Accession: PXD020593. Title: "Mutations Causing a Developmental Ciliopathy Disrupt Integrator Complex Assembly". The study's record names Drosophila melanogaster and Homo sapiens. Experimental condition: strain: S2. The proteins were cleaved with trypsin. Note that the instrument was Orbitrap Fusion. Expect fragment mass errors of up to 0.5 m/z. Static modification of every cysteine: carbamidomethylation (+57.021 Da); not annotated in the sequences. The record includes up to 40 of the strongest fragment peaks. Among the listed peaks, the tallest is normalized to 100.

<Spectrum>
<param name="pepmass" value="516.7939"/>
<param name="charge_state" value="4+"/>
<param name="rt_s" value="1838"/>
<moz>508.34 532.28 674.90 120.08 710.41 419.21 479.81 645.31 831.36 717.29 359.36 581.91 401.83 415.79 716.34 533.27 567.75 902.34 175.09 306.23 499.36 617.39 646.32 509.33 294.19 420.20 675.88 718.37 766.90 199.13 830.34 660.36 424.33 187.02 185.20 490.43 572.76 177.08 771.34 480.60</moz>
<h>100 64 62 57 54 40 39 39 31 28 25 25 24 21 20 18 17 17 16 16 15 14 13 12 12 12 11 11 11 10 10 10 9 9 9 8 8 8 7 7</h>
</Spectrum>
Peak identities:
- 120.08: Imm-F
- 175.09: y1
- 294.19: b2
- 306.23: y2
- 359.36: b7++
- 415.79: b8++
- 419.21: y3
- 420.20: y3 isotope
- 479.81: b9++
- 499.36: b10-H2O++
- 508.34: b10++
- 532.28: y4
- 533.27: y4 isotope
- 572.76: b11-H2O++
- 581.91: b11++
- 617.39: b12++
- 645.31: y5
- 646.32: y5 isotope
- 660.36: b6
- 710.41: b14++
- 716.34: y6
- 717.29: b7
- 718.37: b7 isotope
- 766.90: b15++
- 830.34: b8
- 831.36: y7
- 902.34: y8
Peptide call: HRPVGIGIQGFADALILMR
Reliability: 99%
Elemental formula: C93H154N28O23S
Calculated mass: 2063.1462 Da
Backbone bonds with an ion: 14 of 18
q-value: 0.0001
Observed mass: 2063.146 Da
Order not fixed by the main ion series: H1-R2, P3-I6